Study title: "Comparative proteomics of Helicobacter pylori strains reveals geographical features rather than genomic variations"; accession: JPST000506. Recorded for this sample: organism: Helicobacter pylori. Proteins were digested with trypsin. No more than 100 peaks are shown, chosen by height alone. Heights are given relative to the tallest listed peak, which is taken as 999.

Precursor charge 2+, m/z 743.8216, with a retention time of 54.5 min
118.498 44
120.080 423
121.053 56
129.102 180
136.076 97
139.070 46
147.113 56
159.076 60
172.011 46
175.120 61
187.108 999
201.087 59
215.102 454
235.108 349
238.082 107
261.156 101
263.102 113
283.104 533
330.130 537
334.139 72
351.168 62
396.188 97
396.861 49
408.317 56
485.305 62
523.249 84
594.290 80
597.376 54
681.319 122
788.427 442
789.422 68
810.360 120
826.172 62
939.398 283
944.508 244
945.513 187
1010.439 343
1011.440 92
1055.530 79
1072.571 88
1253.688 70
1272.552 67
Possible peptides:
  DVDFAEESAN[Deamidated]FNK - likely, 75%
  DVDFAEESANFN[Deamidated]K - unlikely, 20%
Organism: Helicobacter pylori
Neutral mass: 1485.629 Da
Peak labels (first sequence):
147.113: y1 +K
261.156: y2 +N
523.249: y4 +N[Deamidated]F
594.290: y5 +A
681.319: y6 +S
810.360: y7 +E
939.398: y8 +E
1010.439: y9 +A
1272.552: y11 +DF
215.102: b2 +DV
330.130: b3 +D
129.102: y1-H2O
187.108: a2
159.076: SA internal
201.087: AE internal
235.108: DF-CO internal
263.102: DF internal
334.139: DFA internal
120.080: imm(F)
1011.440: y9 iso1